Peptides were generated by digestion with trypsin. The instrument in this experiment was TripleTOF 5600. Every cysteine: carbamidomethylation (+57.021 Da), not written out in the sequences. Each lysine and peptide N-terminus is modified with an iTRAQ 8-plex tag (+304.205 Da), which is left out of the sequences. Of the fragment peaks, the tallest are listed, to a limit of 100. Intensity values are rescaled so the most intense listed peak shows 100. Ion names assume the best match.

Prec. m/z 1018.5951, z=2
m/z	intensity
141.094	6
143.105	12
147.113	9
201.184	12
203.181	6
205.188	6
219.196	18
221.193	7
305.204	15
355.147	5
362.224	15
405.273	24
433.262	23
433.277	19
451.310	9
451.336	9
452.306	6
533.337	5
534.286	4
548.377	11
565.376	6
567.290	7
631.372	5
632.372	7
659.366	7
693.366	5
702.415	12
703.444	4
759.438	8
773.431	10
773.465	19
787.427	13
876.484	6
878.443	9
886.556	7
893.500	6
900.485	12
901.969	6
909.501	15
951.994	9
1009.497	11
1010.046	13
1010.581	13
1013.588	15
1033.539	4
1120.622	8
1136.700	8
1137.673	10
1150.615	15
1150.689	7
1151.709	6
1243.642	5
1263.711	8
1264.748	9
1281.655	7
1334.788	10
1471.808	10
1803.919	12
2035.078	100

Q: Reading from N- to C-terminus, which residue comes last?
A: Lysine, i.e. K.

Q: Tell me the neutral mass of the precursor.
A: 2035.176 Da, the result of (m/z minus 1.00728) times 2.

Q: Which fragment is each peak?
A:
* 405.273 = a2
* 433.277 = b2
* 773.465 = y4
* 1013.588 = b7
* 787.427 = b5
* 702.415 = y3
* 1334.788 = b10
* 1471.808 = b11
* 451.310 = y1
* 1263.711 = b9
* 1136.700 = y7
* 659.366 = b4
* 886.556 = y5
* 632.372 = b9(2+)
* 631.372 = a4

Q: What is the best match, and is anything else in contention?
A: GAPEQILHLAHNK
ID confidence: 99%

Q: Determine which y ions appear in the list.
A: y1, y3, y4, y5 and y7.

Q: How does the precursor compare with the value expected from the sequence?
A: Error -1.6 ppm vs. calculated m/z 1018.5967.

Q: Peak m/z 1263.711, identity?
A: You are looking at b9 at m/z 1263.711, which corresponds to the first 9 residues (GAPEQILHL), charge 1+.